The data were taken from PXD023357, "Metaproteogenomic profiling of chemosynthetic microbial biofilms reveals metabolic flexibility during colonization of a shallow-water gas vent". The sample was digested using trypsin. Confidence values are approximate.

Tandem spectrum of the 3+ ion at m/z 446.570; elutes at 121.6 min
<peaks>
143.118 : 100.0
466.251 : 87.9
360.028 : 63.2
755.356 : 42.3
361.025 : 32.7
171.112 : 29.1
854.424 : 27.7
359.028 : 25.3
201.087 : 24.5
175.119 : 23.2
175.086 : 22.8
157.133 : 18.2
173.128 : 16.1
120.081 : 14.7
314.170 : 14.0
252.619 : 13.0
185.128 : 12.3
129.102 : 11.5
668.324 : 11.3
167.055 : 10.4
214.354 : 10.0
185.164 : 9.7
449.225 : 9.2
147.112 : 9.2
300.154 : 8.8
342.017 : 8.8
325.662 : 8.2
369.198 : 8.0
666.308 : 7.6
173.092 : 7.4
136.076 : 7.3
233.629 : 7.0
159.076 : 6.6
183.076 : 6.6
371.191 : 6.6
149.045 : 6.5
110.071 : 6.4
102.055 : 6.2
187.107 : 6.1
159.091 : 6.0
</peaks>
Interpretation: GLEAIVSW(ox)PGHR
Chance of being right: 90%
Explained intensity: 62%; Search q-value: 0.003; Observed mass: 1336.688 Da; Stretches of unproven order: G1-L2, G10-H11
Labelled peaks: 102.055 -> immonium E, 110.071 -> immonium H, 143.118 -> a2, 157.133 -> AI-CO internal, 159.091 -> immonium W, 171.112 -> b2, 173.092 -> EA-CO internal, 175.119 -> y1, 183.076 -> EA-H2O internal, 185.128 -> AI internal, 187.107 -> VS internal, 201.087 -> EA internal, 233.629 -> y4^2, 300.154 -> b3, 314.170 -> LEA internal, 369.198 -> y3, 371.191 -> b4, 449.225 -> y4-NH3, 466.251 -> y4, 668.324 -> y5, 755.356 -> y6, 854.424 -> y7